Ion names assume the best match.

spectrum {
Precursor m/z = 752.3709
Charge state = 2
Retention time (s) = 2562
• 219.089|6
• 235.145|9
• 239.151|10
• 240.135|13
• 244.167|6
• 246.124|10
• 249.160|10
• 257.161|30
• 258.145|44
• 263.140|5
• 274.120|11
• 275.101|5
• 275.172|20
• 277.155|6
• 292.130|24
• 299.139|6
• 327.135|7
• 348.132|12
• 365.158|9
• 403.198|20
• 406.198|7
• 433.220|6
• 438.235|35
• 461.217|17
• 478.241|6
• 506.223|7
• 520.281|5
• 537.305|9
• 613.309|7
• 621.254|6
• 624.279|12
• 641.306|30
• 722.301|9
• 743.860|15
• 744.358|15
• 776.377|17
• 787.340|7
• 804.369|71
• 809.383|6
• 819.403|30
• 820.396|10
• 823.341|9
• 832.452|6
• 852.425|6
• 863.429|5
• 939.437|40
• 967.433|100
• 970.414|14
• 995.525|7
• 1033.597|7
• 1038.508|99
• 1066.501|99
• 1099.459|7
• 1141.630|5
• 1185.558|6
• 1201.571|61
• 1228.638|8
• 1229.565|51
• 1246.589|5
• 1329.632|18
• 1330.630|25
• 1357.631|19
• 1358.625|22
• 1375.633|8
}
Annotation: 275.172 -> y2 +QK; 438.235 -> y3 +Y; 537.305 -> y4 +V; 863.429 -> y6 +YY; 365.158 -> b3 +RGE[Cation:Na]; 478.241 -> b4 +I; 641.306 -> b5 +Y; 804.369 -> b6 +Y; 967.433 -> b7 +Y; 1066.501 -> b8 +V; 1229.565 -> b9 +Y; 1357.631 -> b10 +Q; 257.161 -> y2-H2O; 258.145 -> y2-NH3; 520.281 -> y4-NH3; 1329.632 -> y10-H2O; 348.132 -> b3-NH3; 461.217 -> b4-NH3; 624.279 -> b5-NH3; 787.340 -> b6-NH3; 613.309 -> a5; 776.377 -> a6; 939.437 -> a7; 1038.508 -> a8; 1201.571 -> a9; 743.860 -> p-NH3++; 235.145 -> internal YV-CO; 249.160 -> internal IY-CO; 263.140 -> internal YV; 277.155 -> internal IY; 292.130 -> internal YQ; 299.139 -> internal YY-CO; 327.135 -> internal YY; 744.358 -> p-NH3++ M+1; 1330.630 -> y10-H2O M+1; 1358.625 -> b10 M+1
Match: RGEIYYYVYQK, carrying a sodium ion in place of a proton (+21.982 Da) at an undetermined site (good)
Protein match: Arylphorin (LOC113516268, Q24995); Protein's organism: Galleria mellonella; Neutral mass: 1502.727 Da

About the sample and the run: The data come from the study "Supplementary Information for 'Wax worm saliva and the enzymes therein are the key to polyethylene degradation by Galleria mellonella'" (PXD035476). Sample origin: Galleria mellonella. Saliva diluted in Tris-Cl/NaCl/DTT/glycerol buffer; tryptic peptides separated on Easy-nLC 1000 with PepMap C18 (15 cm), 60 min gradient; Q Exactive HF, data-dependent top-15 HCD, positive mode; Sequest/Proteome Discoverer search. Sample conditions: material: saliva; time: larva; medium: beeswax. Protease for the digest: trypsin. Mass spectrometer used: Q Exactive HF.